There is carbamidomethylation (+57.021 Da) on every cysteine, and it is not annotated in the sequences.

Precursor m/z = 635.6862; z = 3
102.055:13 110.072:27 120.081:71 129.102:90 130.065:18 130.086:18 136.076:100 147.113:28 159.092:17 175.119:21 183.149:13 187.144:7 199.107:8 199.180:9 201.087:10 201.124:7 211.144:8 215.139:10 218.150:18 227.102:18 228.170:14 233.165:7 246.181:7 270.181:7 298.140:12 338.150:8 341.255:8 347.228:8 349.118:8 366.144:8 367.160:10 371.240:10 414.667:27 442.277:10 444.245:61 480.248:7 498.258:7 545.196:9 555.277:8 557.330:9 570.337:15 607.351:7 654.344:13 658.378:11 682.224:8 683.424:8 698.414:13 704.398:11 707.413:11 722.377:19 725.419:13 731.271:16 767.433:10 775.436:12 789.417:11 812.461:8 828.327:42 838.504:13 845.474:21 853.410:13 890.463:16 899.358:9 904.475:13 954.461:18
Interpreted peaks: 129.102 y1-H2O; 147.113 y1; 722.377 y6; 954.461 y8; 130.086 y1-NH3; 890.463 y8-CH4SO; 228.170 b2; 838.504 b8; 725.419 b7; 102.055 Imm-E; 853.410 y7; 707.413 b7-H2O; 789.417 y7-CH4SO; 658.378 y6-CH4SO; 347.228 y3; 211.144 b2-NH3; 341.255 b3; 607.351 y5; 246.181 y2
Peptide matches:
- VKIPEGTILTMDM(ox)LTVK (very strong)
Modified residues: oxidation on M13 | Monoisotopic mass: 1904.0363 Da | Error: +0.3 ppm | Intensity explained: 30% | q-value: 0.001 | Source protein: N-acetylneuraminate-9-phosphate synthase (NANS, Q9NR45) | Taxon: Homo sapiens | Precursor neutral mass: 1904.037 Da | Stretches of unproven order: V1-K2, P4-T7, M13-L14

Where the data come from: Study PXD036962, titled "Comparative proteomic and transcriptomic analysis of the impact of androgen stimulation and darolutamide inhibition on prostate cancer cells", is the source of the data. Derived from Homo sapiens. Experimental condition: strain: VCaP; material: prostate cancer cell line. Digestion protease: trypsin. The measurements used Q Exactive Plus as the mass spectrometer and HCD for fragmentation.